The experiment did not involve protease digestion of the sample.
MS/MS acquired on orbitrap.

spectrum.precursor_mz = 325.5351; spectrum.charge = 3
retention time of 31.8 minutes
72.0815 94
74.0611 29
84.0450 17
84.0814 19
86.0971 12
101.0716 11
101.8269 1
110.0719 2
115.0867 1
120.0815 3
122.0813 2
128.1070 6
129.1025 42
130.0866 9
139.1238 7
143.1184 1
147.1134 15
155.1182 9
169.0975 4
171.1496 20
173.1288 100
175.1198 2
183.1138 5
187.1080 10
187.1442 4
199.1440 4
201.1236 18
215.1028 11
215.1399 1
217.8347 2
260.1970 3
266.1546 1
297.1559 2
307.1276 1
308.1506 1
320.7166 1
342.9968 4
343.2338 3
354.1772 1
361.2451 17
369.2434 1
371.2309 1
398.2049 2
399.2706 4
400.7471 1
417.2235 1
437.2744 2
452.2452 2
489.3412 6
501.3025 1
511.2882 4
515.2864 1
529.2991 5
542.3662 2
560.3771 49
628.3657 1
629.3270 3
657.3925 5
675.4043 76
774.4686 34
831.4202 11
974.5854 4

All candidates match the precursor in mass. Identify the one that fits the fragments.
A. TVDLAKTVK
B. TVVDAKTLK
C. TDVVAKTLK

B, that is, TVVDAKTLK.

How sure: firm
Ion assignments: 147.11 [y1], 74.06 [y1++], 260.20 [y2], 361.25 [y3], 489.34 [y4], 560.38 [y5], 675.40 [y6], 774.47 [y7], 437.27 [y8++], 201.12 [b2], 129.10 [y1-H2O], 130.09 [y1-NH3], 343.23 [y3-H2O], 542.37 [y5-H2O], 657.39 [y6-H2O], 183.11 [b2-H2O], 173.13 [a2], 974.59 [precursor], 171.15 [int. VV-CO], 187.11 [int. VD-CO], 187.14 [int. TL-CO], 199.14 [int. VV], 215.10 [int. VD], 215.14 [int. TL], 72.08 [immonium V], 84.08 [immonium K-NH3], 86.10 [immonium L/I]